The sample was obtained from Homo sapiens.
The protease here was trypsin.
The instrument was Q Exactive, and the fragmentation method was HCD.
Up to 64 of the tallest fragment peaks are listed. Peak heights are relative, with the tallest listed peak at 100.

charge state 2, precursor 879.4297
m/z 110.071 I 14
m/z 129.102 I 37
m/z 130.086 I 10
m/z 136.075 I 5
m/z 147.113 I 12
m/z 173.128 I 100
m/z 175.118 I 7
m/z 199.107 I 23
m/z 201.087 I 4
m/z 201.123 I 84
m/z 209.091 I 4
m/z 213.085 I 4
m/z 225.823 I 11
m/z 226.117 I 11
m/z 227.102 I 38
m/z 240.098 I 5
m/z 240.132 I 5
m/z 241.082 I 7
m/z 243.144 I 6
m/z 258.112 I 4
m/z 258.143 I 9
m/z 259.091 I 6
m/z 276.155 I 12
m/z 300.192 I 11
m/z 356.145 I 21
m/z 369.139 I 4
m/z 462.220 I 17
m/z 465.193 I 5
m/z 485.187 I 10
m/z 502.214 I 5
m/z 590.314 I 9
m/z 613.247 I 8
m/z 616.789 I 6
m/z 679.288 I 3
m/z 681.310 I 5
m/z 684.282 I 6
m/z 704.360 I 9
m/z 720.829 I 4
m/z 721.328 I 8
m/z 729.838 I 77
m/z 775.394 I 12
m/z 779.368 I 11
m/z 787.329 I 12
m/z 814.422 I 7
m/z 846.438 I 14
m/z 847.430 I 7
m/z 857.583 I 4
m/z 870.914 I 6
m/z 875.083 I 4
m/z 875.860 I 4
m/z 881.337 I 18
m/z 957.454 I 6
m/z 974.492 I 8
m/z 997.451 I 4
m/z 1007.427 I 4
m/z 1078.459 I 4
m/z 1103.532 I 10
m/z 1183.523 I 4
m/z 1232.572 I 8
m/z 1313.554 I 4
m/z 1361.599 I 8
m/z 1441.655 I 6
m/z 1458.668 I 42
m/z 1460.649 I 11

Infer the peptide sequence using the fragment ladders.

Converting the precursor at m/z 879.4297 (2+) to neutral mass gives 1756.845 Da.

The y ions, taken from the C-terminus, build up from water plus a proton (19.018):
y1 147.113: +128.095 = K
y2 276.155: +129.042 = E
y? 462.220: +186.065 = a gap (could be W, or A + D, or E + G, in either order)
y? 590.314: +128.094 = K
y? 704.360: +114.046 = N
y? 775.394: +71.034 = A
y? 846.438: +71.044 = A
y? 974.492: +128.054 = Q
y? 1103.532: +129.040 = E
y? 1232.572: +129.040 = E
y? 1458.668: +226.096 = a gap (could be E + P, in either order)
The gap from the last y ion to the whole peptide (MH+) is 299.18, which corresponds to residues not identified by this step

b series, N-terminal end first, starting from the mass of a proton (1.007):
b2 201.123: +200.116 = a gap (could be L/I + S, or T + V, in either order)
b3 300.192: +99.069 = V

Result: <200.116>V<226.096>EEQAANK<186.065>EK, incomplete where a mass is shown.

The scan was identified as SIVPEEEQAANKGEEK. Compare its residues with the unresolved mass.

- SI: calculated 200.116, observed 200.116
- PE: calculated 226.095, observed 226.096
- GE: calculated 186.064, observed 186.065
Whole peptide: calculated 1756.848 Da, measured 1756.845.

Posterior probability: 99%
What each peak is: a2 (173.128), b2 (201.123), y13^2 (729.838), y13 (1458.668), internal PE (227.102), y1-H2O (129.102), internal PE-CO (199.107), internal PEE (356.145), y4 (462.220), y8 (846.438), y2 (276.155), y7 (775.394), y1 (147.113), y14^2 (779.368), b3 (300.192), y1-NH3 (130.086), internal PEEE (485.187), y10 (1103.532), y5 (590.314), y2-H2O (258.143), y6 (704.360), y9 (974.492), y11 (1232.572), y13-NH3^2 (721.328), internal PEEEQ (613.247), internal EE-H2O (241.082), internal EE (259.091), y13-NH3 (1441.655), parent-NH3^2 (870.914), internal PEEEQA (684.282), y11^2 (616.789), y9-NH3 (957.454), internal NK (243.144), y12^2 (681.310), internal PE-H2O (209.091), y13-H2O^2 (720.829)